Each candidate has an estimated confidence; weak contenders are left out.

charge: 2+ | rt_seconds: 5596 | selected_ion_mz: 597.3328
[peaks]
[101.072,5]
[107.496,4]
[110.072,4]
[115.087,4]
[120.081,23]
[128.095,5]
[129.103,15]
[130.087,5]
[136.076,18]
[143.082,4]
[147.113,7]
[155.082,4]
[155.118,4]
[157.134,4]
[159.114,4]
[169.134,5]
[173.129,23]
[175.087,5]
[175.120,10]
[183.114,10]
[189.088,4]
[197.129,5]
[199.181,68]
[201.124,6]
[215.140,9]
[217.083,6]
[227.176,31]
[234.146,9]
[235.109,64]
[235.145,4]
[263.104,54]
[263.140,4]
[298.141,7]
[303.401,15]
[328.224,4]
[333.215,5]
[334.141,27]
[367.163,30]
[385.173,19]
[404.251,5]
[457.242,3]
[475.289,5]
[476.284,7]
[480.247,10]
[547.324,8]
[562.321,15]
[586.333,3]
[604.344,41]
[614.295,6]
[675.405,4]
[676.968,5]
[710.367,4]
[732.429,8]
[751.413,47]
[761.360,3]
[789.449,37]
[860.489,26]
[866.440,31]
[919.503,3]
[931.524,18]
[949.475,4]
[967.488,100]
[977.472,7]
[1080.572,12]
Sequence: ILTDFGATVTR
Assignment confidence: 99%
Alternative assignments: n/a
Modified residues: none
Elemental formula: C53H88N14O17
Error: +4.9 ppm
Intensity explained: 48%
Protein: Alpha-methylacyl-CoA racemase, isoform A (Amacr, Q9VIK0)
Protein positions: 23-33
Taxon: Drosophila melanogaster
Order not shown by the fragments: T8-T10
Marked peaks: 967.488 y(9), 199.181 a(2), 751.413 y(7), 604.344 y(6), 227.176 b(2), 866.440 y(8), 120.081 imm. F, 173.129 int(TV-CO), 1080.572 y(10), 183.114 int(TV-H2O), 175.120 y(1), 215.140 int(LT), 547.324 y(5), 476.284 y(4), 201.124 int(TV), 217.083 int(TD), 197.129 int(LT-H2O), 189.088 int(TD-CO), 949.475 y(9)-H2O, 328.224 b(3), 586.333 y(6)-H2O
Another precursor seems to contribute: DFAAGGISAAVSK/2 at m/z 597.31, with 147.113 y(1), 234.146 y(2), 263.104 b(2), 333.215 y(3), 334.141 b(3), 404.251 y(4), 475.289 y(5), 562.321 y(6), 675.405 y(7), 732.429 y(8), 789.449 y(9), 860.489 y(10), 931.524 y(11)

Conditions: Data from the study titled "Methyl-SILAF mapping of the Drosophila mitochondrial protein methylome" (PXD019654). Material from Drosophila melanogaster was analysed. The peptides come from proteins digested with trypsin. Which fragmentation method? HCD.